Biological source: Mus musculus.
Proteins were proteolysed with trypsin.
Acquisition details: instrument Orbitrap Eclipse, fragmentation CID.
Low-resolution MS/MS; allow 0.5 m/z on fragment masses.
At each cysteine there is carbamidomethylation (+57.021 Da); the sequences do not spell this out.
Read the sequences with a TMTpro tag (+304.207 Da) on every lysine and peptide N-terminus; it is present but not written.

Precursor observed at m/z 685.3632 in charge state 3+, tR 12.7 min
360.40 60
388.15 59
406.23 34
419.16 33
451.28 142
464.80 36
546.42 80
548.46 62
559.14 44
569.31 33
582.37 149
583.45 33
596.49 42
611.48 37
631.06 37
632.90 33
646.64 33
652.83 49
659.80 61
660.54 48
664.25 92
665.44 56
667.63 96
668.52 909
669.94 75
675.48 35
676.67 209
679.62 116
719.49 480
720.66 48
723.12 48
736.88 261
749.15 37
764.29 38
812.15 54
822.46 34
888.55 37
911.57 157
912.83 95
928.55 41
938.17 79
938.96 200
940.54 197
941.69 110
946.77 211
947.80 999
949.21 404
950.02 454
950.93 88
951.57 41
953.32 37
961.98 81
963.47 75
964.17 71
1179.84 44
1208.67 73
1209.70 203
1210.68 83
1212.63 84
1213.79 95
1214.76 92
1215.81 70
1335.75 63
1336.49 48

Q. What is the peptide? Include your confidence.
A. NRQPQYEDHMK (99%)

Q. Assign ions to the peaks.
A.
- y3 2+, 360.40
- y1, 451.28
- b5 2+, 464.80
- b6 2+, 546.42
- y2, 582.37
- y2 isotope, 583.45
- b8 2+, 668.52
- a3, 675.48
- y8 2+, 676.67
- parent-H2O 3+, 679.62
- y3, 719.49
- y3 isotope, 720.66
- b9 2+, 736.88
- b5, 928.55
- y5, 963.47
- b8, 1335.75

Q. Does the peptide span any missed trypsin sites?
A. 1 missed: after R2.

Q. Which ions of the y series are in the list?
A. y1, y2, y3, y5 and y8.

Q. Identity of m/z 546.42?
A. At m/z 546.42: b6 2+, corresponding to the first 6 residues (NRQPQY), charge 2+.